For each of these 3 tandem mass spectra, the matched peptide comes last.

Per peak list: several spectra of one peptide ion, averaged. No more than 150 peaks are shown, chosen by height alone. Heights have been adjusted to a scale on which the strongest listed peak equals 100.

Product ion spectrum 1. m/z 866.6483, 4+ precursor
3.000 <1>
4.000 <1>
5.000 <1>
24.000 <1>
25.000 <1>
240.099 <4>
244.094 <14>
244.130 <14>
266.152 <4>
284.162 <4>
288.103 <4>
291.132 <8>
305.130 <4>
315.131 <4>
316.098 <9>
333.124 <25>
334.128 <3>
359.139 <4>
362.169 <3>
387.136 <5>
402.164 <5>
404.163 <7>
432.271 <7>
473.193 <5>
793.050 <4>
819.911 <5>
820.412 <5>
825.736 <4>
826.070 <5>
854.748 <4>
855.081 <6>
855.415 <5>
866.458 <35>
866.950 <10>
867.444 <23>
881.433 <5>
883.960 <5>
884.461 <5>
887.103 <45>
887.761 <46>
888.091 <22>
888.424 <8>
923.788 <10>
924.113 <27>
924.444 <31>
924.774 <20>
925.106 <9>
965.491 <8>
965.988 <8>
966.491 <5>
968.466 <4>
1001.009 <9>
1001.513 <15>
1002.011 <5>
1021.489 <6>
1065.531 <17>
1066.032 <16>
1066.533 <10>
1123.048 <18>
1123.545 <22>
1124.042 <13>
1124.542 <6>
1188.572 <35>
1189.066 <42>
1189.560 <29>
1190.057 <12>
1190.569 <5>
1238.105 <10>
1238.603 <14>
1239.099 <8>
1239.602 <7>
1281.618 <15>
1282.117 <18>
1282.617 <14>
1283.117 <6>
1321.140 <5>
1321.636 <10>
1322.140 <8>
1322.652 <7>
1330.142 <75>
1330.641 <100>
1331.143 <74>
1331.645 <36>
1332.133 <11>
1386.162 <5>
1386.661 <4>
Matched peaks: 1330.64 [y22^2+ isotope], 1330.14 [y22^2+], 1331.14 [y22^2+ 2nd isotope], 887.10 [y22^3+], 1189.07 [y19^2+ isotope], 1331.65 [y22^2+ 3rd isotope], 1188.57 [y19^2+], 1189.56 [y19^2+ 2nd isotope], 333.12 [b3], 1123.55 [y18^2+ isotope], 1123.05 [y18^2+], 1282.12 [y21^2+ isotope], 1065.53 [y17^2+], 1066.03 [y17^2+ isotope], 1001.51 [y16^2+ isotope], 1281.62 [y21^2+], 244.09 [int DQ], 1238.60 [y20^2+ isotope], 1282.62 [y21^2+ 2nd isotope], 1124.04 [y18^2+ 2nd isotope], 1190.06 [y19^2+ 3rd isotope], 1066.53 [y17^2+ 2nd isotope], 1321.64 [y22-NH3^2+], 1238.11 [y20^2+], 316.10 [b3-NH3], 1001.01 [y16^2+], 1239.10 [y20^2+ 2nd isotope], 1322.14 [y22-NH3^2+ isotope], 965.49 [y15^2+], 965.99 [y15^2+ isotope], 432.27 [y3], 1322.65 [y22-NH3^2+ 2nd isotope], 404.16 [b4], 1239.60 [y20^2+ 3rd isotope], 1283.12 [y21^2+ 3rd isotope], 1124.54 [y18^2+ 3rd isotope], 855.08 [y21^3+ isotope], 884.46 [y14^2+ isotope], 820.41 [y6], 1321.14 [y22-H2O^2+], 402.16 [int SADQ], 1002.01 [y16^2+ 2nd isotope], 883.96 [y14^2+], 387.14 [b4-NH3], 826.07 [y20^3+ isotope], 819.91 [y13^2+], 966.49 [y15^2+ 2nd isotope], 855.42 [y21^3+ 2nd isotope], 284.16 [int PSV], 266.15 [int PSV-H2O], 854.75 [y21^3+], 315.13 [int ADQ], 305.13 [a3], 825.74 [y20^3+], 334.13 [b3 isotope]
Likeliest peptide: SNMASADQPSVMDEAYKEFVMQLASWDTRR, probability 0.90
PTMs: none | Monoisotopic mass: 3462.5643 Da | Matched intensity: 72%

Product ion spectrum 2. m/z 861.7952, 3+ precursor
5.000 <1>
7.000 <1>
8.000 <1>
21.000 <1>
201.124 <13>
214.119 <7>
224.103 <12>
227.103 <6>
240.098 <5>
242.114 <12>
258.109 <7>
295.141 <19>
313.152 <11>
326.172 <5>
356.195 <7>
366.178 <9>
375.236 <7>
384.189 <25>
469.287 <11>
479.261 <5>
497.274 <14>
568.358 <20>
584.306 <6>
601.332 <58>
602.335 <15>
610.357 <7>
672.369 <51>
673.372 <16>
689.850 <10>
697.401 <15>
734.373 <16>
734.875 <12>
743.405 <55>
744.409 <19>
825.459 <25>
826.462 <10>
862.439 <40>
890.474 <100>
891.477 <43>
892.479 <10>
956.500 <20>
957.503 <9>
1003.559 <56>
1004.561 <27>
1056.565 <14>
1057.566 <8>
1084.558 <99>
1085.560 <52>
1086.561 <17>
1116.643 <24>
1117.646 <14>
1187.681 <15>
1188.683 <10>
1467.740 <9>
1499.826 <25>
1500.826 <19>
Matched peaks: 890.47 [y8], 1084.56 [b9], 601.33 [y5], 1003.56 [y9], 743.41 [y7], 1085.56 [b9 isotope], 672.37 [y6], 891.48 [y8 isotope], 1004.56 [y9 isotope], 384.19 [int PGSAA], 1499.83 [y15], 825.46 [b7], 1116.64 [y10], 568.36 [b5], 956.50 [b8], 1500.83 [y15 isotope], 744.41 [y7 isotope], 1086.56 [b9 2nd isotope], 673.37 [y6 isotope], 734.37 [b14^2+], 602.34 [y5 isotope], 1187.68 [y11], 697.40 [b6], 1056.57 [a9], 497.27 [int PGSAAL], 1117.65 [y10 isotope], 201.12 [int VT], 224.10 [int PGS-H2O], 734.88 [b14^2+ isotope], 242.11 [int PGS], 313.15 [int PGSA], 469.29 [b4], 689.85 [b13-H2O^2+], 892.48 [y8 2nd isotope], 826.46 [b7 isotope], 1188.68 [y11 isotope], 957.50 [b8 isotope], 1467.74 [b14], 1057.57 [a9 isotope], 375.24 [y3], 258.11 [int EQ], 227.10 [int PE], 584.31 [y5-NH3], 240.10 [int EQ-H2O], 326.17 [int PEV]
Likeliest peptide: RQALVEQMQPGSAALIFAAPEVTR, probability 0.99
PTMs: none | Monoisotopic mass: 2582.3639 Da | Matched intensity: 92%

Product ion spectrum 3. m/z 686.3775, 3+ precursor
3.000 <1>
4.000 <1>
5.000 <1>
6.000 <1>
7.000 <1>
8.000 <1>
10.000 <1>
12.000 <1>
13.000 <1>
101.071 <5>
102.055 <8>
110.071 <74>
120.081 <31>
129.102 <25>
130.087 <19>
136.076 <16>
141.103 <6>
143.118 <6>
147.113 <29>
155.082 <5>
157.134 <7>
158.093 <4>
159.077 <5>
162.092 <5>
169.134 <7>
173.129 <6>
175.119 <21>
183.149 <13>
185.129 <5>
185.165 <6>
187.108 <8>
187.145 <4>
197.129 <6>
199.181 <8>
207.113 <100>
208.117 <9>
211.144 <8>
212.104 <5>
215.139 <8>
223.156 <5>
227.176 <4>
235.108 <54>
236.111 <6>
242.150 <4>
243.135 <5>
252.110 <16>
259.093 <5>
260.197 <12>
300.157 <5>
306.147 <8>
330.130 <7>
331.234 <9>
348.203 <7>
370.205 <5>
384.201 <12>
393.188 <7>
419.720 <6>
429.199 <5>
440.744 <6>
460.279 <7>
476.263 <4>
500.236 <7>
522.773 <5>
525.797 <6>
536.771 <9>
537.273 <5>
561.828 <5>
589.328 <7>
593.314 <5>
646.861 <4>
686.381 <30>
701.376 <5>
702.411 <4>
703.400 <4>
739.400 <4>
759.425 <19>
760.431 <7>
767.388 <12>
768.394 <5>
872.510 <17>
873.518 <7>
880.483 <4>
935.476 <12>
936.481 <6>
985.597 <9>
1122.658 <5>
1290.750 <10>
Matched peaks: 207.11 [a2], 110.07 [imm H], 235.11 [b2], 120.08 [imm F], 686.38 [precursor^3+], 147.11 [y1], 129.10 [y1-H2O], 759.43 [y7], 130.09 [y1-NH3], 872.51 [y8], 252.11 [int HN], 183.15 [int PL-CO], 384.20 [b7^2+], 935.48 [b9], 767.39 [b7], 260.20 [y2], 1290.75 [y12], 536.77 [b10^2+], 331.23 [y3], 208.12 [a2 isotope], 985.60 [y9], 306.15 [b3], 199.18 [int LI-CO], 211.14 [int PL], 215.14 [int IE-CO], 102.06 [imm E], 348.20 [int PLH], 157.13 [int AL-CO], 873.52 [y8 isotope], 460.28 [y4], 330.13 [int EEA], 589.33 [y5], 760.43 [y7 isotope], 936.48 [b9 isotope], 236.11 [b2 isotope], 1122.66 [y10], 185.13 [int AL], 537.27 [b10^2+ isotope], 243.14 [int IE], 768.39 [b7 isotope], 259.09 [int EE], 429.20 [int GIEE], 593.31 [b11^2+], 300.16 [int GIE], 212.10 [int NP], 561.83 [y10^2+], 702.41 [y6], 739.40 [a7], 227.18 [int LI]
Likeliest peptide: SFAPLHNPAHLIGIEEALK, probability 0.99
PTMs: none | Monoisotopic mass: 2056.1106 Da | Matched intensity: 79%

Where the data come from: Taxonomy: Escherichia coli. The fragments were produced by HCD.